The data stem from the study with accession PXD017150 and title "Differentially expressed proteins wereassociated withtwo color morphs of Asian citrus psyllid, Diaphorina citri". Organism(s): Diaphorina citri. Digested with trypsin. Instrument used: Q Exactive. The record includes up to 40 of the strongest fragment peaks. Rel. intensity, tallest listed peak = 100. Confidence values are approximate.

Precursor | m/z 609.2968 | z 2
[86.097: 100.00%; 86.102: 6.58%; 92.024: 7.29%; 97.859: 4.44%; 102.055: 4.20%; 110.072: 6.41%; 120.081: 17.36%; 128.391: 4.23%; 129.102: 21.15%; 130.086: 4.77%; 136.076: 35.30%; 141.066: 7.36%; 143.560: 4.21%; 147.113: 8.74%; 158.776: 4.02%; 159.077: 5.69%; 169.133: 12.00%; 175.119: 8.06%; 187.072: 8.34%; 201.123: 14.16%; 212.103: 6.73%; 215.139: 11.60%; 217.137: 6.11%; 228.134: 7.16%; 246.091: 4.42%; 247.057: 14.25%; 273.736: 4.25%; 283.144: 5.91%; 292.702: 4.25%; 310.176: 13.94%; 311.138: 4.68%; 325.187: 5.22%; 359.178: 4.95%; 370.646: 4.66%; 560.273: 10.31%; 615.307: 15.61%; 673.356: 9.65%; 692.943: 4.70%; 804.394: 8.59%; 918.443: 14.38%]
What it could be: {"ADINMLSYYK": "secure"}
Mods: none; Elemental formula: C55H84N12O17S; Calculated mass: 1216.5798 Da; Explained intensity: 61%; Bonds covered: 7 of 9; Protein: Uncharacterized abhydrolase domain-containing protein DDB_G0269086-like isoform X1 (LOC103514494, A0A1S4EHR3); Observed mass: 1216.579 Da; Residues whose order the peaks leave open: A1-D2, S7-Y8
Identified fragments:
[86.097: 100.00% imm. L/I; 86.102: 6.58% unassigned; 92.024: 7.29% unassigned; 97.859: 4.44% unassigned; 102.055: 4.20% unassigned; 110.072: 6.41% unassigned; 120.081: 17.36% unassigned; 128.391: 4.23% unassigned; 129.102: 21.15% y1-18; 130.086: 4.77% y1-17; 136.076: 35.30% imm. Y; 141.066: 7.36% unassigned; 143.560: 4.21% unassigned; 147.113: 8.74% y1; 158.776: 4.02% unassigned; 159.077: 5.69% a2; 169.133: 12.00% unassigned; 175.119: 8.06% unassigned; 187.072: 8.34% b2; 201.123: 14.16% int LS; 212.103: 6.73% unassigned; 215.139: 11.60% unassigned; 217.137: 6.11% unassigned; 228.134: 7.16% int IN; 246.091: 4.42% int NM; 247.057: 14.25% unassigned; 273.736: 4.25% unassigned; 283.144: 5.91% unassigned; 292.702: 4.25% unassigned; 310.176: 13.94% y2; 311.138: 4.68% unassigned; 325.187: 5.22% unassigned; 359.178: 4.95% int INM; 370.646: 4.66% unassigned; 560.273: 10.31% y4; 615.307: 15.61% unassigned; 673.356: 9.65% y5; 692.943: 4.70% unassigned; 804.394: 8.59% y6; 918.443: 14.38% y7]